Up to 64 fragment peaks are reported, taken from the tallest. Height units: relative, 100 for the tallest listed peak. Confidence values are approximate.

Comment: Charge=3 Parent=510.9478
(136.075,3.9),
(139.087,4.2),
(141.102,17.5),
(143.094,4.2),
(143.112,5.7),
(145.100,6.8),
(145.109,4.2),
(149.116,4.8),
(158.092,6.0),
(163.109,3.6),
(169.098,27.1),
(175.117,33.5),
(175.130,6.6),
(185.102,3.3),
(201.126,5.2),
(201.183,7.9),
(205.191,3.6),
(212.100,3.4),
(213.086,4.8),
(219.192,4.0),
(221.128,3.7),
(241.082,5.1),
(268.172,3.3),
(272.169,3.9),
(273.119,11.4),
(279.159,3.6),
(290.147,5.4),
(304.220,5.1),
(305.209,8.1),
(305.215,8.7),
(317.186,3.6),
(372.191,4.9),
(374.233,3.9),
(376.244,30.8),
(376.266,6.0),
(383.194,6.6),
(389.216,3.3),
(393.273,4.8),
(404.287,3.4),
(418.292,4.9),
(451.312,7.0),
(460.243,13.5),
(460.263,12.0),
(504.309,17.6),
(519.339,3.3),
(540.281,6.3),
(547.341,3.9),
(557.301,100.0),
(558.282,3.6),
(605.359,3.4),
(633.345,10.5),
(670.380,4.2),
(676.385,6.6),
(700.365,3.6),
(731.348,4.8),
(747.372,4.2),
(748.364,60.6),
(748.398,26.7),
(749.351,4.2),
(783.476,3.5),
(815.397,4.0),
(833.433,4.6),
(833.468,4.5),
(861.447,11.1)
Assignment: [iTRAQ8plex]-AQEDLIPAVDR
Confidence: 0.99
Mods: an iTRAQ 8-plex tag on the N-terminus | Chemical formula: C59[13C]7H111N18[15N]O22 | Calculated monoisotopic mass: 1529.8356 Da | Mass error: -9.2 ppm | Explained intensity: 56% | Cleavages seen: 10 of 10 | Protein match: Shiftless antiviral inhibitor of ribosomal frameshifting (SHFL, A0ABI8AS55) | Protein positions: 98-108 | Measured neutral mass: 1529.822 Da
Fragment assignments:
  557.301 y5
  748.364 b4
  175.117 y1
  376.244 b1
  504.309 b2
  460.243 y4
  273.119 y2-NH3
  861.447 b5
  633.345 b3
  305.209 cleaved tag
  540.281 y5-NH3
  158.092 y1-NH3
  290.147 y2
  372.191 y3-NH3
  731.348 b4-NH3
  670.380 y6
  279.159 y5^2
  783.476 y7
  605.359 a3
  389.216 y3

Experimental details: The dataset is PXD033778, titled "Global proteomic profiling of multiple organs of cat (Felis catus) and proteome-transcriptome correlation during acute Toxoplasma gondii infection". The sample was obtained from Felis catus. The protein sample was treated with trypsin for digestion. Acquisition instrument: TripleTOF 5600.